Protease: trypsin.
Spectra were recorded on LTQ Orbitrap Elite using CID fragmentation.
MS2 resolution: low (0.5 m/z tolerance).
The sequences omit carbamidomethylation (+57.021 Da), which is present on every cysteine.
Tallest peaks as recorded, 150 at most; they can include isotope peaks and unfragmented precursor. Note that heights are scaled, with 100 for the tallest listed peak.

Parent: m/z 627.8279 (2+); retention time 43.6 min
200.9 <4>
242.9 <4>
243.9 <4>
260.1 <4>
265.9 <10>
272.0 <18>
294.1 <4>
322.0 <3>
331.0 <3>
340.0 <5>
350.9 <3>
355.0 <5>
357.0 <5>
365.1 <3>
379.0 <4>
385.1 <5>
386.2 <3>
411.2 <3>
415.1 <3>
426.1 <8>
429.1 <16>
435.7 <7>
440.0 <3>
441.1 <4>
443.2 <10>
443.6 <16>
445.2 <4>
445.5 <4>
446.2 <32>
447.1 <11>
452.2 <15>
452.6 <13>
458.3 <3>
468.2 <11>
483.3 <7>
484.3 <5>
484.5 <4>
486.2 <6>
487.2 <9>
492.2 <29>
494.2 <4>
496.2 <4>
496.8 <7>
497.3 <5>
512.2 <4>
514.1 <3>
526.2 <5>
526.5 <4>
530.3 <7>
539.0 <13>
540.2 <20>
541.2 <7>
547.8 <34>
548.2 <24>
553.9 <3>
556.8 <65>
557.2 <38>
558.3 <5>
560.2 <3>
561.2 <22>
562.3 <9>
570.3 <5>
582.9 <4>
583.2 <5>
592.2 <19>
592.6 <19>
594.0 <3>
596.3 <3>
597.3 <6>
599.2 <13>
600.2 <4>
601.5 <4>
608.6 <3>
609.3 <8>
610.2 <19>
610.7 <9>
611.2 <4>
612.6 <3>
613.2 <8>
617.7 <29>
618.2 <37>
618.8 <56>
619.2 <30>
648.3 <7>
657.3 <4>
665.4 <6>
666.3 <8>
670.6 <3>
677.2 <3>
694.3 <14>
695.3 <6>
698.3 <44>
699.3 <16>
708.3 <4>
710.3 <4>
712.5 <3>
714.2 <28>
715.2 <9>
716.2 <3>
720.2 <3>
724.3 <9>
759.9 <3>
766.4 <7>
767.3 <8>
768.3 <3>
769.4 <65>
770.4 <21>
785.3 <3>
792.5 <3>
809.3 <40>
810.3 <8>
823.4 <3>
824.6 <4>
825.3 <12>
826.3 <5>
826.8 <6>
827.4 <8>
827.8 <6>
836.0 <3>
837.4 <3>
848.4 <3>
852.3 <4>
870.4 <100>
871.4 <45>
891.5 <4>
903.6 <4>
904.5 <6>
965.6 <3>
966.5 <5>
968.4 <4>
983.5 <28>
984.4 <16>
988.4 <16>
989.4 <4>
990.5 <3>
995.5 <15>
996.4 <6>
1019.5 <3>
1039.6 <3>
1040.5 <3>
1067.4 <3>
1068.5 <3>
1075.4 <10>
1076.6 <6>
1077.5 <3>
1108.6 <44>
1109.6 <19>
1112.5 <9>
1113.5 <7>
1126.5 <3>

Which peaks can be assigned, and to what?
y2 +LK 260.1, y3 +W 446.2, y4 +D 561.2, y5 +H 698.3, y6 +A 769.4, y7 +T 870.4, y8 +L 983.5, y9 +E 1112.5, y9²⁺ 556.8, b3 +AAE 272.0, b5 +LT 486.2, b6 +A 557.2, b7 +H 694.3, b8 +D 809.3, b9 +W 995.5, b10 +L 1108.6, y8-NH3 966.5, b5-H2O 468.2, prec-H2O²⁺ 618.8, y3 M+1 447.1, b6 M+1 558.3, y4 M+1 562.3, b7 M+1 695.3, y5 M+1 699.3, y6 M+1 770.4, b8 M+1 810.3, y7 M+1 871.4, y8 M+1 984.4, b9 M+1 996.4, b10 M+1 1109.6, y9 M+1 1113.5

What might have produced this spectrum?
AAELTAHDWLK (99%)

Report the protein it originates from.
Probable cytosol aminopeptidase (pepA, A0A154IIS9, Rhizobium leguminosarum), residues 81 to 91 (not unique: other genes encoding it, 1).